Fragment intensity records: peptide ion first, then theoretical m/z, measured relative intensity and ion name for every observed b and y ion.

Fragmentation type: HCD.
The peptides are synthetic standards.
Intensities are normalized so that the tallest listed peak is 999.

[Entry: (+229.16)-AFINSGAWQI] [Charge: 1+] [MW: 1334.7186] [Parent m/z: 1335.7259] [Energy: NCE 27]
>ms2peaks
  (260.160 20) "y2"
  (301.207 120) "b1"
  (446.240 30) "y3"
  (448.276 270) "b2"
  (561.360 430) "b3"
  (661.330 20) "y6"
  (675.403 400) "b4"
  (762.435 320) "b5"
  (775.373 50) "y7"
  (819.456 260) "b6"
  (888.457 60) "y8"
  (890.493 999) "b7"
  (1035.526 60) "y9"
  (1076.573 789) "b8"
  (1204.631 759) "b9"
END

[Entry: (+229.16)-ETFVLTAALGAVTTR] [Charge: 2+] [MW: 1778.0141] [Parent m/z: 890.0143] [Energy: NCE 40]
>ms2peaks
  (175.119 549) "y1"
  (276.167 140) "y2"
  (359.213 999) "b1"
  (377.214 130) "y3"
  (460.260 759) "b2"
  (476.283 80) "y4"
  (547.320 80) "y5"
  (604.341 180) "y6"
  (607.329 989) "b3"
  (706.397 839) "b4"
  (717.425 150) "y7"
  (788.462 210) "y8"
  (819.481 420) "b5"
  (859.500 250) "y9"
  (920.529 190) "b6"
  (960.547 390) "y10"
  (991.566 160) "b7"
  (1062.603 230) "b8"
  (1073.631 370) "y11"
  (1172.700 190) "y12"
  (1175.687 50) "b9"
  (1232.709 60) "b10"
  (1319.768 130) "y13"
  (1420.816 180) "y14"
END

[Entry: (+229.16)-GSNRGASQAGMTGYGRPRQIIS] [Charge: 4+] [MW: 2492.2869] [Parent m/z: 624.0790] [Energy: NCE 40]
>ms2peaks
  (219.134 105) "y2"
  (287.192 53) "b1"
  (308.692 53) "y5(2+)"
  (322.688 210) "b4(2+)"
  (374.224 105) "b2"
  (430.233 53) "b7(2+)"
  (488.267 105) "b3"
  (494.262 315) "b8(2+)"
  (529.781 158) "b9(2+)"
  (558.291 999) "b10(2+)"
  (573.823 53) "y10(2+)"
  (594.295 210) "b16(3+)"
  (598.309 105) "y17(3+)"
  (623.812 631) "b11(2+)"
  (674.335 210) "b12(2+)"
  (678.680 210) "b18(3+)"
  (702.846 368) "b13(2+)"
  (707.364 105) "y20(3+)"
  (713.430 315) "y6"
  (718.377 263) "y13(2+)"
  (736.375 105) "y21(3+)"
  (753.896 315) "y14(2+)"
  (759.061 53) "b20(3+)"
  (812.889 53) "b15(2+)"
  (817.925 105) "y15(2+)"
  (861.441 105) "y16(2+)"
  (925.471 105) "y18(2+)"
END